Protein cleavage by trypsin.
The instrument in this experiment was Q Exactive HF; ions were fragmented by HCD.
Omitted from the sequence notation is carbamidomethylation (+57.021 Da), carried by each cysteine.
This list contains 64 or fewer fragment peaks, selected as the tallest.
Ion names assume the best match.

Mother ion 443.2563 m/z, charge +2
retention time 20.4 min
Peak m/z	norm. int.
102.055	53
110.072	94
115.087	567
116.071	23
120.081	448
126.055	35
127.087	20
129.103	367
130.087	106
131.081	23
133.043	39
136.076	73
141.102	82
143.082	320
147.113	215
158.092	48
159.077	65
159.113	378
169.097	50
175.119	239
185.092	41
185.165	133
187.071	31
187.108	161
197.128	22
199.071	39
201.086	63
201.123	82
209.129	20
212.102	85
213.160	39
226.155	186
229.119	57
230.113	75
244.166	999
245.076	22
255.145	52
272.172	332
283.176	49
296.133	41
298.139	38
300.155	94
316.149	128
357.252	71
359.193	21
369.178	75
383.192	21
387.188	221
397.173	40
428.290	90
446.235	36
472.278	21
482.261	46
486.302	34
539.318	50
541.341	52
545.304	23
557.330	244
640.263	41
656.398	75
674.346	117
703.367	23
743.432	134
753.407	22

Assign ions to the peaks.
y2+: 244.166
a2+: 115.087
internal SV-CO: 159.113
y1-H2O+: 129.103
b2+: 143.082
y5+: 557.330
internal ASVE: 387.188
y1+: 147.113
y2-H2O+: 226.155
internal SV: 187.108
y7+: 743.432
internal SVE: 316.149
y1-NH3+: 130.087
internal VEA: 300.155
y4+: 428.290
b3-H2O+: 212.102
internal VE-CO: 201.123
y6+: 656.398
b3+: 230.113
y3+: 357.252
internal AS: 159.077
internal EA: 201.086
internal VE: 229.119
imm E: 102.055
internal SV-H2O: 169.097
y5-H2O+: 539.318
internal SVE-H2O: 298.139
internal AS-CO: 131.081

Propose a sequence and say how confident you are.
AASVEALPK
Conf.: 0.99